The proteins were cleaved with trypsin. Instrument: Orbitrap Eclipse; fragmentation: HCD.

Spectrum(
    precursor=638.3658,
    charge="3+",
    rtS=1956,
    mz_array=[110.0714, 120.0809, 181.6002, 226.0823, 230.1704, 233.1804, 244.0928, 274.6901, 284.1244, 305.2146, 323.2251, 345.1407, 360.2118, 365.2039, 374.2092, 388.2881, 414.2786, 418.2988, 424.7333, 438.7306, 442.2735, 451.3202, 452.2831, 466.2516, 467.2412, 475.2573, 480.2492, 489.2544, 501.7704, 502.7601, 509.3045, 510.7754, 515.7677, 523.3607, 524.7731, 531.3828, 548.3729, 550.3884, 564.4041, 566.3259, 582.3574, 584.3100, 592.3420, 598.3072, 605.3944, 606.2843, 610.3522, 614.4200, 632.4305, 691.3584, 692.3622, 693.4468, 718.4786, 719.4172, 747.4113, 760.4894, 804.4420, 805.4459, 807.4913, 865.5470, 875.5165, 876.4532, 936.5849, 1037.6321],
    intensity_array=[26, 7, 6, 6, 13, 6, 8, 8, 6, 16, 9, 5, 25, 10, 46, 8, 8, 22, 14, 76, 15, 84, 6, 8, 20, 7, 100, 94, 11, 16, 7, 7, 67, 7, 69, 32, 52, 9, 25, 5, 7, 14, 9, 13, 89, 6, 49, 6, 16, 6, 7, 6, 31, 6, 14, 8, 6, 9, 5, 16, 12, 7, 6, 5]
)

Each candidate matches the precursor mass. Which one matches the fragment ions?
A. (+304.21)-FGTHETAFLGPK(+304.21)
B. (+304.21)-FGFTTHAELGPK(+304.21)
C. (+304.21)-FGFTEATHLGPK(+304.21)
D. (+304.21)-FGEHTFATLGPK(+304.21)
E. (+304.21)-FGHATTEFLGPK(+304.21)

Answer: A, (+304.21)-FGTHETAFLGPK(+304.21).

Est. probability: 0.99
Identified fragments:
110.0714 → immonium H
120.0809 → immonium F
274.6901 → y2 2+
305.2146 → whole tag
365.2039 → b4-H2O 2+
374.2092 → b4 2+
438.7306 → b5 2+
451.3202 → y1
452.2831 → b1
480.2492 → b6-H2O 2+
489.2544 → b6 2+
509.3045 → b2
515.7677 → b7-H2O 2+
524.7731 → b7 2+
548.3729 → y2
582.3574 → a3
592.3420 → b3-H2O
598.3072 → b8 2+
605.3944 → y3
610.3522 → b3
718.4786 → y4
719.4172 → a4
747.4113 → b4
865.5470 → y5
876.4532 → b5
936.5849 → y6
1037.6321 → y7